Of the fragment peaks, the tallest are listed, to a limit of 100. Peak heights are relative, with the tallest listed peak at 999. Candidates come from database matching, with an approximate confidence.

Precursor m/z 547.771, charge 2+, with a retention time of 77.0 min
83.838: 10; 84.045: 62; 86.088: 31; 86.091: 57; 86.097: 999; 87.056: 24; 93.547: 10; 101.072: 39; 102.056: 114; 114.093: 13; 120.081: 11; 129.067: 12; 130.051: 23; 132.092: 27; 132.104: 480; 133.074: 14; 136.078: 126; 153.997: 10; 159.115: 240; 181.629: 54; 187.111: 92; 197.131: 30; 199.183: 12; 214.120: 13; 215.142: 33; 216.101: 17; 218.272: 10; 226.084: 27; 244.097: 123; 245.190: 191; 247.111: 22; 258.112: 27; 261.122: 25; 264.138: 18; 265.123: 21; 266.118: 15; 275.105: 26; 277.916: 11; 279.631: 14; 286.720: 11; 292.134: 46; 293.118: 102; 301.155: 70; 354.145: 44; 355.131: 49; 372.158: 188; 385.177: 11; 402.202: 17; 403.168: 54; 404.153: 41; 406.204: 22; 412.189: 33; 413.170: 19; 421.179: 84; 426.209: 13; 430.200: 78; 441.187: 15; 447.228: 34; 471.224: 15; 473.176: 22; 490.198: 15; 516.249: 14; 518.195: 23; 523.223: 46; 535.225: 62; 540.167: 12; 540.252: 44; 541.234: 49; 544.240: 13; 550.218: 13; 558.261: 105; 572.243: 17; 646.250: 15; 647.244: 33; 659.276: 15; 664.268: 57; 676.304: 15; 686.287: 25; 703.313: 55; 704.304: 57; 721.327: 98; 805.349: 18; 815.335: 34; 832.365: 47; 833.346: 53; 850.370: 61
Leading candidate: SVNEQYEIL
Reliability: 99%
Formula: C48H75N11O18; Calculated mass: 1093.5292 Da; Matched intensity: 80%; Bonds covered: 7 of 8; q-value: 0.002; Measured neutral mass: 1093.527 Da
Ion assignments: 86.10 = imm(L/I), 132.10 = y1, 159.12 = a2, 245.19 = y2, 372.16 = int(NEQ), 136.08 = imm(Y), 244.10 = int(NE), 102.06 = imm(E), 558.26 = b5, 293.12 = int(YE), 721.33 = b6, 187.11 = b2, 421.18 = int(EQY), 430.20 = b4, 301.16 = b3, 535.23 = int(NEQY), 84.05 = imm(E-H2O), 850.37 = b7, 704.30 = b6-NH3, 703.31 = b6-H2O, 403.17 = int(EQY-H2O), 833.35 = b7-NH3, 541.23 = b5-NH3, 832.37 = b7-H2O, 292.13 = int(QY), 540.25 = b5-H2O, 354.15 = int(NEQ-H2O), 101.07 = imm(Q), 412.19 = b4-H2O, 226.08 = int(NE-H2O), 258.11 = int(EQ), 275.11 = int(YE-H2O), 87.06 = imm(N), 406.20 = int(YEI), 265.12 = int(YE-CO), 413.17 = b4-NH3, 264.14 = int(QY-CO), 402.20 = a4, 216.10 = int(NE-CO), 471.22 = int(VNEQ), 114.09 = y1-H2O

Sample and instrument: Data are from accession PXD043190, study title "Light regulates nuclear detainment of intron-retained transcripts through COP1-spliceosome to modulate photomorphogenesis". The sample was sourced from Arabidopsis thaliana. The sample: genotype: DCS1 overexpression (YFP tag); treatment: immunoprecipitation bait DCS1 (YFP tag). Digest: trypsin. Acquisition: HCD on Orbitrap Fusion.